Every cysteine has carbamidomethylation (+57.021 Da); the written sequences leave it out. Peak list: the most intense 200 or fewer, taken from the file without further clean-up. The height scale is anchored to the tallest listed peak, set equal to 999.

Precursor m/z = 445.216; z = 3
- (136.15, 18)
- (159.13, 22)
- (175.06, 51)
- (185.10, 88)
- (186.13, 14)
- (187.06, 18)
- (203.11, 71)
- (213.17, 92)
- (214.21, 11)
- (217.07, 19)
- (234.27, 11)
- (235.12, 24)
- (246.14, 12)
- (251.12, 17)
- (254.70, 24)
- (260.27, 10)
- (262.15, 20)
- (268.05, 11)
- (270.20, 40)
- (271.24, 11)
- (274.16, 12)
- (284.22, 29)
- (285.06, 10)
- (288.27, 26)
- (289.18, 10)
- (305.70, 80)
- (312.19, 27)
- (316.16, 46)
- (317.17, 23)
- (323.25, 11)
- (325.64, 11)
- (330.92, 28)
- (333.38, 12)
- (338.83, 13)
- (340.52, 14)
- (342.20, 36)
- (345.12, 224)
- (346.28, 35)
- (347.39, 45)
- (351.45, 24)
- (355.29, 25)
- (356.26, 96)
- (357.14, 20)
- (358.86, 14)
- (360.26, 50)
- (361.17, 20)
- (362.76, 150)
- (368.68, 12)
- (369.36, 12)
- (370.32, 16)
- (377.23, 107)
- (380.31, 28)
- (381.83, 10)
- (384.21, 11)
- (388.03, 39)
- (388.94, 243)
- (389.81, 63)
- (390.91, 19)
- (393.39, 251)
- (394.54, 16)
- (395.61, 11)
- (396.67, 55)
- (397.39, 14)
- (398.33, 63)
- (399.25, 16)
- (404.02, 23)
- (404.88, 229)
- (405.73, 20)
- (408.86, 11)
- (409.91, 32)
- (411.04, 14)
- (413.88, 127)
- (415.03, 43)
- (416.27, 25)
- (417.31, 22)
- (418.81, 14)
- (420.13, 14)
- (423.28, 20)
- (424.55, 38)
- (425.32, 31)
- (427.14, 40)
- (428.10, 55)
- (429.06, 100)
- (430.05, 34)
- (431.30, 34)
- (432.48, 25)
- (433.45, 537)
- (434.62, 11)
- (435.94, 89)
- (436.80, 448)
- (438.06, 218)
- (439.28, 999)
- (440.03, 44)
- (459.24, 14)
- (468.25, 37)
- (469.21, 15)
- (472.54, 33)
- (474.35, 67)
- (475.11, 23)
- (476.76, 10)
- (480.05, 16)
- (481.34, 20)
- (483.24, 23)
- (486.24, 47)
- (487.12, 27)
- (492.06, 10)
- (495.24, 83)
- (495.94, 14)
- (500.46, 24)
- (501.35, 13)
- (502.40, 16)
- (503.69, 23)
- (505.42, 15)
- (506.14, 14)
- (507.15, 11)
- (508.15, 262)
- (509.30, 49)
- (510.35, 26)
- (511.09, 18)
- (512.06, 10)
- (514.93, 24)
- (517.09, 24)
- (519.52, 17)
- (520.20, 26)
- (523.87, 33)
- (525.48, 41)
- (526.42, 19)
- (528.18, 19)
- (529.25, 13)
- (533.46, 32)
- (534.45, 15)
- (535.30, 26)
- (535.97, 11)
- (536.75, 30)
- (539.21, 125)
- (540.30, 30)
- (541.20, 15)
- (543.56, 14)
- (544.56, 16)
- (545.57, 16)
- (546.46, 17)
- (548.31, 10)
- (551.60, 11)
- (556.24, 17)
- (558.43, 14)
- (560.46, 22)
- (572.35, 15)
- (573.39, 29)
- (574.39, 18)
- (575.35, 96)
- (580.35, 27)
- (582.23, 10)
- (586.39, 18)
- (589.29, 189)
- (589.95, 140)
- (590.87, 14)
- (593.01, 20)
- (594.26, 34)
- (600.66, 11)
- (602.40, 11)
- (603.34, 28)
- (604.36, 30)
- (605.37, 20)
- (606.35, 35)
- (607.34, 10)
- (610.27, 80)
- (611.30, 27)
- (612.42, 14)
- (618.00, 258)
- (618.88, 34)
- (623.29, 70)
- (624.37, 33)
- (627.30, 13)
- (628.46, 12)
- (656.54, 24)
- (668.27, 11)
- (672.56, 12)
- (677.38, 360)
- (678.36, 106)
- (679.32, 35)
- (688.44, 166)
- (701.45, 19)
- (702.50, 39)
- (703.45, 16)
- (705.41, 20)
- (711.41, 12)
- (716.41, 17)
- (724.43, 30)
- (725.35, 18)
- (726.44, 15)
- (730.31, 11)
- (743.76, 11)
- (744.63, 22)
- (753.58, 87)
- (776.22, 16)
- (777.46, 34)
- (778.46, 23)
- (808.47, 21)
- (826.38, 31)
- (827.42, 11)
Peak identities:
175.06 y1
345.12 y3
508.15 y4
623.29 y5
362.76 y6++
433.45 y8++
539.21 b5
610.27 b6
356.26 b7++
413.88 b8++
495.24 b9++
589.95 y11-H2O++
404.88 b8-H2O++
439.28 precursor-H2O+++
509.30 y4 isotope
540.30 b5 isotope
611.30 b6 isotope
624.37 y5 isotope
Proposed peptide: HLCGAATDYGLR (almost certain)
PTMs: only the fixed ones
Chemical formula: C56H88N18O18S
Calculated mass: 1332.6245 Da
Share of listed intensity explained: 33%
Backbone bonds with an ion: 7 of 11
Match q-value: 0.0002
Taxon: Chlamydomonas reinhardtii
Measured neutral mass: 1332.626 Da

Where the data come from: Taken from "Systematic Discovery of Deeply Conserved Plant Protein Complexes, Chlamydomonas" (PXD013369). Sample origin: Chlamydomonas reinhardtii. The sample: run type: fraction series; strain: UTEX 2337 (cell wall-less); material: whole cells; extract: nuclear extract (CelLytic PN kit); method: size exclusion fractionation (BioSep-SEC-s4000), Orbitrap Fusion; fraction: 27. Enzymatic digestion was performed using trypsin. Fragment masses are of low resolution, good to about 0.5 m/z.